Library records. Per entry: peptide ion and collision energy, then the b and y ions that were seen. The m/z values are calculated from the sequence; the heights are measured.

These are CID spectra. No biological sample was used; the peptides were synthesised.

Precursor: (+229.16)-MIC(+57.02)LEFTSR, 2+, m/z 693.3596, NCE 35
(262.151,3) <y2>; (361.211,32) <b1>
(363.199,4) <y3>; (376.701,7) <y6^2>
(456.716,2) <y7^2>; (474.295,22) <b2>
(510.267,62) <y4>; (634.325,30) <b3>
(639.310,13) <y5>; (747.409,26) <b4>
(752.394,13) <y6>; (876.452,100) <b5>
(912.424,41) <y7>; (1023.520,27) <b6>
(1025.508,50) <y8>; (1124.568,14) <b7>
(1211.600,12) <b8>

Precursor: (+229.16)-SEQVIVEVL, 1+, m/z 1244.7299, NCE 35
(446.245,5) <b2>; (574.303,16) <b3>
(673.372,31) <b4>; (786.456,51) <b5>
(885.524,50) <b6>; (1014.567,91) <b7>
(1113.635,100) <b8>

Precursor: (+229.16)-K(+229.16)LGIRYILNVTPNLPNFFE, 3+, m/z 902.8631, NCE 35
(295.129,2) <y2>; (651.937,2) <b7^2>
(653.293,17) <y5>; (708.479,4) <b8^2>
(765.500,5) <b9^2>; (766.377,6) <y6>
(815.034,16) <b10^2>; (865.558,43) <b11^2>
(870.618,2) <b4>; (880.420,1) <y7>
(971.106,20) <b13^2>; (977.473,15) <y8>
(1027.648,100) <b14^2>; (1078.520,5) <y9>
(1133.196,10) <b16^2>; (1206.730,14) <b17^2>

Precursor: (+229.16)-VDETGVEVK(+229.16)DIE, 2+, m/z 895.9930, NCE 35
(329.239,1) <b1>; (444.266,2) <b2>
(559.319,1) <y8^2>; (573.308,24) <b3>
(609.843,1) <y9^2>; (674.356,7) <b4>
(708.411,15) <b9^2>; (731.377,7) <b5>
(733.429,7) <y4>; (765.924,100) <b10^2>
(822.466,50) <b11^2>; (830.446,11) <b6>
(832.498,21) <y5>; (959.488,8) <b7>
(961.540,5) <y6>; (1058.557,4) <b8>
(1060.609,3) <y7>; (1117.630,4) <y8>
(1218.678,18) <y9>; (1347.720,2) <y10>

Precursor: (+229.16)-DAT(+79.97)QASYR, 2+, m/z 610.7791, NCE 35
(175.119,5) <y1>; (248.629,3) <y4^2>
(338.182,17) <y2>; (345.197,33) <b1>
(416.234,8) <b2>; (425.214,37) <y3>
(496.251,28) <y4>; (597.248,7) <b3>
(624.310,100) <y5>; (725.307,4) <b4>
(796.344,31) <b5>; (805.324,1) <y6>
(876.361,10) <y7>; (883.376,3) <b6>
(1046.439,4) <b7>

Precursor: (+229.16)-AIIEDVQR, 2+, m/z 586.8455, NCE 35
(175.119,5) <y1>; (301.207,12) <b1>
(303.178,1) <y2>; (402.246,79) <y3>
(414.291,14) <b2>; (517.273,15) <y4>
(527.375,11) <b3>; (646.315,4) <y5>
(656.418,17) <b4>; (759.400,11) <y6>
(771.445,100) <b5>; (870.513,13) <b6>
(872.484,12) <y7>; (998.572,10) <b7>

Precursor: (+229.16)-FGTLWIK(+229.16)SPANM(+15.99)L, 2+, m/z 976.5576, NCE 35
(377.239,9) <b1>; (434.260,6) <b2>
(535.308,21) <b3>; (561.270,12) <y5>
(648.302,45) <y6>; (652.910,42) <b7^2>
(696.426,45) <b8^2>; (744.953,6) <b9^2>
(780.471,42) <b10^2>; (788.442,9) <y12^2>
(834.471,48) <b5>; (837.493,100) <b11^2>
(911.010,82) <b12^2>; (947.555,58) <b6>
(1005.560,27) <y7>; (1118.644,18) <y8>
(1304.723,55) <y9>; (1391.845,30) <b8>
(1417.807,6) <y10>; (1559.935,3) <b10>
(1575.877,6) <y12>

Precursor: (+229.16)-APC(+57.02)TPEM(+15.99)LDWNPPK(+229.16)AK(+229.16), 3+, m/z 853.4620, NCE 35
(301.207,8) <b1>; (376.276,4) <y1>
(451.315,4) <y4^2>; (499.842,100) <y5^2>
(556.863,12) <y6^2>; (558.291,4) <b3>
(649.903,75) <y7^2>; (659.338,17) <b4>
(707.416,4) <y8^2>; (885.434,8) <b6>
(901.624,12) <y4>; (950.524,8) <y12^2>
(998.676,54) <y5>; (1112.719,8) <y6>
(1129.589,38) <y15^2>; (1145.553,4) <b8>
(1260.580,21) <b9>; (1560.702,8) <b11>

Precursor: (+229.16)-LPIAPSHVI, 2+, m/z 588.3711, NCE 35
(343.254,6) <b1>; (368.229,2) <y3>
(473.290,95) <b7^2>; (522.824,100) <b8^2>
(552.314,11) <y5>; (553.391,7) <b3>
(623.351,4) <y6>; (624.428,24) <b4>
(808.513,9) <b6>; (833.488,5) <y8>
(945.572,3) <b7>

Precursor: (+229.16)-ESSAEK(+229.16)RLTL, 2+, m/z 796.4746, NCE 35
(359.213,18) <b1>; (430.300,20) <y5^2>
(446.245,7) <b2>; (502.335,6) <y4>
(530.340,3) <y7^2>; (533.277,9) <b3>
(545.811,6) <b6^2>; (573.856,6) <y8^2>
(604.314,14) <b4>; (617.372,100) <y9^2>
(623.861,57) <b7^2>; (680.403,15) <b8^2>
(730.927,63) <b9^2>; (733.357,81) <b5>
(859.593,94) <y5>; (988.635,6) <y6>
(1059.672,9) <y7>; (1090.615,5) <b6>
(1146.704,10) <y8>; (1233.736,27) <y9>

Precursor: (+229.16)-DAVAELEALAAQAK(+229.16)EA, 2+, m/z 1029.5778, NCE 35
(345.197,26) <b1>; (416.234,30) <b2>
(515.303,53) <b3>; (515.808,9) <y8^2>
(576.355,1) <y3>; (586.340,39) <b4>
(647.393,28) <y4>; (672.390,1) <y11^2>
(715.382,87) <b5>; (775.451,1) <y5>
(828.466,76) <b6>; (846.488,43) <y6>
(857.483,3) <y15^2>; (917.525,100) <y7>
(920.533,2) <b14^2>; (957.509,100) <b7>
(985.054,87) <b15^2>; (1030.609,1) <y8>
(1101.646,63) <y9>; (1141.630,69) <b9>
(1212.667,47) <b10>; (1230.689,53) <y10>
(1343.773,44) <y11>; (1411.763,13) <b12>
(1472.816,24) <y12>; (1482.800,1) <b13>
(1543.853,37) <y13>; (1642.921,8) <y14>
(1713.958,12) <y15>